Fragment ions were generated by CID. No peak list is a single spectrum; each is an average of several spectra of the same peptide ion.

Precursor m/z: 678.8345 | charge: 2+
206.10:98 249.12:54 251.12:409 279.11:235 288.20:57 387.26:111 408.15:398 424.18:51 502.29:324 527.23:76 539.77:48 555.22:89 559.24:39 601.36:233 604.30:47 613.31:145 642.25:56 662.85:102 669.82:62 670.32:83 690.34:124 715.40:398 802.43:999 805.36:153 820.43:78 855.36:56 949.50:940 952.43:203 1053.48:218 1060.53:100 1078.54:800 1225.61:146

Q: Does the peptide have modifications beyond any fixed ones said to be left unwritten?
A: The answer is no.

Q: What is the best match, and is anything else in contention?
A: MFEFSNVDVLR
Assignment confidence: 99%

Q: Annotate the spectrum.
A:
- 802.43: y7+
- 949.50: y8+
- 1078.54: y9+
- 251.12: a2+
- 715.40: y6+
- 408.15: b3+
- 502.29: y4+
- 279.11: b2+
- 601.36: y5+
- 1225.61: y10+
- 613.31: y10++
- 387.26: y3+
- 1060.53: y9-H2O+
- 555.22: b4+
- 670.32: parent-NH3++
- 527.23: a4+
- 669.82: parent-H2O++
- 288.20: y2+
- 855.36: b7+
- 642.25: b5+
- 424.18: int FEF
- 539.77: y9++
- 604.30: y10-H2O++

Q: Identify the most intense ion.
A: m/z 802.43 is identified as y7+, representing the last 7 residues (SNVDVLR), charge 1+.

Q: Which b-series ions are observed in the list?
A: b2, b3, b4, b5 and b7.

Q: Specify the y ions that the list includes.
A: y2, y3, y4, y5, y6, y7, y8, y9 and y10.